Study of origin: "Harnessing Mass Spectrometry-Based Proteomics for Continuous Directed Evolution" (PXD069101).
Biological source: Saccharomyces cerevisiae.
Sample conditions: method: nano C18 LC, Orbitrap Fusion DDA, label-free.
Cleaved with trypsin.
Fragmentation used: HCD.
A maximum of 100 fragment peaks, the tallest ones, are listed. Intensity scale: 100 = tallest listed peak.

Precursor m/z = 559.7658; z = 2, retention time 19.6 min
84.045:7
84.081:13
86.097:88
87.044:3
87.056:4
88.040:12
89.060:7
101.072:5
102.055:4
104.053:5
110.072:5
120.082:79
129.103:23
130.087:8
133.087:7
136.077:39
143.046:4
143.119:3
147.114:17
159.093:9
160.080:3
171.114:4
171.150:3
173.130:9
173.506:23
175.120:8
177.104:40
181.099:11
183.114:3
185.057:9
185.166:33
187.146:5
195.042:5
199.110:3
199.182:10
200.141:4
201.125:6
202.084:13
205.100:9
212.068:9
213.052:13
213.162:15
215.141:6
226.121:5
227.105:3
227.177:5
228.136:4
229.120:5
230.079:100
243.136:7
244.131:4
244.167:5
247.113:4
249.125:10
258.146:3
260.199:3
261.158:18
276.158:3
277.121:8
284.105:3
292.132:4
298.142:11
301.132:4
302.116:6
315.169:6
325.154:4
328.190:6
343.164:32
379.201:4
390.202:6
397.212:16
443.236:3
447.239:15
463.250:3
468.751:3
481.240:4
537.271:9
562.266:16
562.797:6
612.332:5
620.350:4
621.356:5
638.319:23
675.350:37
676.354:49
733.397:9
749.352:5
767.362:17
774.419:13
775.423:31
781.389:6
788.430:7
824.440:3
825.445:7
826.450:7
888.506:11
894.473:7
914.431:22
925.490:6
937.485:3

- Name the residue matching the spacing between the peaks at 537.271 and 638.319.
  The two peaks differ by 101.048; this matches threonine (T), residue mass 101.048.

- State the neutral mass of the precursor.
  It is 1117.517 Da, since (m/z − 1.00728) × 2 gives that value.

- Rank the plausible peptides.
  #1 GFFETFNEK: 0.99

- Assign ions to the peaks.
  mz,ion
84.045,E-18 immonium
84.081,K-17 immonium
87.056,N immonium
102.055,E immonium
120.082,F immonium
129.103,y1-18
130.087,y1-17
147.114,y1
177.104,a2
205.100,b2
258.146,y2-18
276.158,y2
390.202,y3
537.271,y4
638.319,y5
749.352,y6-18
767.362,y6
914.431,y7